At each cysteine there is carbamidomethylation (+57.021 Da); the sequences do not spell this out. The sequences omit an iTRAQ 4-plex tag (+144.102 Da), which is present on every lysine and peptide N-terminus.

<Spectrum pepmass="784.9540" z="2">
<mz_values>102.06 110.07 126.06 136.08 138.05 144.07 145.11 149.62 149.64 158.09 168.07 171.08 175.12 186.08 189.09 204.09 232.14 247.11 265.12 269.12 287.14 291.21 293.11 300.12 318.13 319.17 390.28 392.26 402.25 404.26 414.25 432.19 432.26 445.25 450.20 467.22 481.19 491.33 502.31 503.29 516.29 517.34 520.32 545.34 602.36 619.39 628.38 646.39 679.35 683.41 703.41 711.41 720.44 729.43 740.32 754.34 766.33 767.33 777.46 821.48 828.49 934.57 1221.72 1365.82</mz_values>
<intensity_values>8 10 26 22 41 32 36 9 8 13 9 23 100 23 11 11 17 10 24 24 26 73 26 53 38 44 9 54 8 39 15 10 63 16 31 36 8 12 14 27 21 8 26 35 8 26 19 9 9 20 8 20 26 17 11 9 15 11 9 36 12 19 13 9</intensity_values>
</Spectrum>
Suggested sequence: ATAGAYIASQTVK (0.90)
Modifications: only the fixed ones | Calculated mass: 1567.8813 Da | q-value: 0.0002 | Protein: Proteasome subunit beta type-5 (Psmb5, O55234) | Location: 79-91 | Measured neutral mass: 1567.893 Da | Residues the ladder does not order: A1-G4, A8-S9
Interpreted peaks:
291.21	y1
145.11	tag ion
619.39	y4
136.08	imm. Y
516.29	b5
445.25	b4
491.33	y3
390.28	y2
777.46	y6
679.35	b6
602.36	y4-NH3

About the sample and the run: The biological source of the sample is Mus musculus. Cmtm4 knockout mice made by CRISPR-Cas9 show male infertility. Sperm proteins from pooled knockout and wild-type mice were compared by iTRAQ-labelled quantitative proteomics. Sample details: material: sperm; itraq mix: Cmtm4 knockout and wild type. Enzymatic digestion was performed using trypsin. MS/MS acquired on Q Exactive.